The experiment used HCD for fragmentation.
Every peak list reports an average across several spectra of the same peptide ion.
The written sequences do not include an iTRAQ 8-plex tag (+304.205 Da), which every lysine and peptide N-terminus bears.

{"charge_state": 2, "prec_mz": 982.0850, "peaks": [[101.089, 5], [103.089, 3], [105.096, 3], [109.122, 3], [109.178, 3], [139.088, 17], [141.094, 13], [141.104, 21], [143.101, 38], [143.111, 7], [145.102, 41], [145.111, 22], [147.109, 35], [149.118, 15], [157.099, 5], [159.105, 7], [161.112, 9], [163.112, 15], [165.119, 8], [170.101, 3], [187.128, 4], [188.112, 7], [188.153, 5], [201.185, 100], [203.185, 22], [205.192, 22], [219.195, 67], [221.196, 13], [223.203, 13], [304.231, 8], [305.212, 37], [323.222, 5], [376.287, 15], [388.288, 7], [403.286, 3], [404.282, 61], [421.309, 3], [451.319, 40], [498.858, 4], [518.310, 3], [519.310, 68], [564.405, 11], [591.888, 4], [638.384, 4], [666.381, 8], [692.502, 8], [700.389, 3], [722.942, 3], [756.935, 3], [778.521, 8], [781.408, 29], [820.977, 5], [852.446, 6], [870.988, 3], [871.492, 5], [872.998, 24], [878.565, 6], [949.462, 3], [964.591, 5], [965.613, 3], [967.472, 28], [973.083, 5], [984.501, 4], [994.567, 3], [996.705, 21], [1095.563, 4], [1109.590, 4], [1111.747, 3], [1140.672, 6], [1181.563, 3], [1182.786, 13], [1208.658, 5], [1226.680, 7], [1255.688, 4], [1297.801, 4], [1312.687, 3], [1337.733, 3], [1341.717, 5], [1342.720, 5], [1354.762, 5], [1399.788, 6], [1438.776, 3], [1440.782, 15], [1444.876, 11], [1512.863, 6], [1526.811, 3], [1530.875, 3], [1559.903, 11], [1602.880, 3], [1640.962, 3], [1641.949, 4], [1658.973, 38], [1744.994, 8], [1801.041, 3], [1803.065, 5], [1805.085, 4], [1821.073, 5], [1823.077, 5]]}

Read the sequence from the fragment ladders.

For precursor m/z 982.0850 and charge 2+: neutral mass 1962.155 Da.

Starting from water plus a proton (19.018), the y series reads from the C-terminus:
y1 451.319: +432.301 = K(+304.21)
y2 564.405: +113.086 = L/I
y3 996.705: +432.300 = K(+304.21)
y4 1111.747: +115.042 = D
y5 1182.786: +71.039 = A
y6 1297.801: +115.015 = D
y7 1444.876: +147.075 = F
y8 1559.903: +115.027 = D
How far from the last y ion to MH+? 403.26 = V with the terminal +304.21

Stepping through the b ions from the N-terminus, beginning from a proton (1.007):
b1 404.282: +403.275 = V with the terminal +304.21
b2 519.310: +115.028 = D
b3 666.381: +147.071 = F
b4 781.408: +115.027 = D
b5 852.446: +71.038 = A
b6 967.472: +115.026 = D
b7 1399.788: +432.316 = K(+304.21)
b8 1512.863: +113.075 = L/I
Going from the last b ion to the whole peptide (MH+ minus water): 432.29 = K(+304.21)

Peptide: VDFDADKLK | calculated mass: 1962.155 Da. Caveat: nothing in these steps tells L from I.

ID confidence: 99%
Peak labels: whole tag 305.212; a1 376.287; b1 404.282; y1 451.319; b2 519.310; y2 564.405; y5++ 591.888; a3 638.384; b3 666.381; b7++ 700.389; y7++ 722.942; b8++ 756.935; b4 781.408; b5 852.446; b6-H2O 949.462; b6 967.472; precursor-H2O++ 973.083; y3 996.705; y4 1111.747; y5 1182.786; y6 1297.801; b7 1399.788; y7 1444.876; b8 1512.863; y8 1559.903